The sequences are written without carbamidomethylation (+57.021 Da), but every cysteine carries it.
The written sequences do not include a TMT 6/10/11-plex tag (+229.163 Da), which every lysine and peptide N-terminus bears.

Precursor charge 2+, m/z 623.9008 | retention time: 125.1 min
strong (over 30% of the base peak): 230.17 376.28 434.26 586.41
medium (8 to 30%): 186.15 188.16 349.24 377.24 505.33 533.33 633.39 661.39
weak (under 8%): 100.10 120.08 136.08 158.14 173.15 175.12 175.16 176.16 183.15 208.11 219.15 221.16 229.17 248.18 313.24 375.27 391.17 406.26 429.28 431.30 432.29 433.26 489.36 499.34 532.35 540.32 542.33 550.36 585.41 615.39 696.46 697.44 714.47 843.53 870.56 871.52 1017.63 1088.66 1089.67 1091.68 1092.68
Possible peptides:
1. FGVQPLK	99%
PTMs: only the fixed ones | Chemical formula: C54[13C]8H101N11[15N]2O13 | Calculated monoisotopic mass: 1245.7851 Da | Error: +1.6 ppm | Explained intensity: 79% | Cleavages seen: 6 of 6 | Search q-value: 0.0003 | Observed mass: 1245.787 Da
Labelled peaks: 376.28 -> y1 | 489.36 -> y2 | 586.41 -> y3 | 714.47 -> y4 | 870.56 -> y6 | 377.24 -> b1 | 434.26 -> b2 | 533.33 -> b3 | 661.39 -> b4 | 871.52 -> b6 | 696.46 -> y4-18 | 697.44 -> y4-17 | 349.24 -> a1 | 406.26 -> a2 | 505.33 -> a3 | 633.39 -> a4 | 843.53 -> a6 | 615.39 -> p-17^2 | 120.08 -> immonium F | 230.17 -> whole tag

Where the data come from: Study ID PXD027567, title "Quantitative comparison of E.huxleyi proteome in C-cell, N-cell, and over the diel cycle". Species of origin: Emiliania huxleyi. Cells sonicated in SDS buffer, FASP/on-filter tryptic digest, TMT labelling, C18 desalting; nanoLC (EASY-nLC 1000, C18, 4 h gradient) on Q Exactive HF. Cleaved with trypsin. Fragmentation by HCD; spectra measured on Q Exactive HF.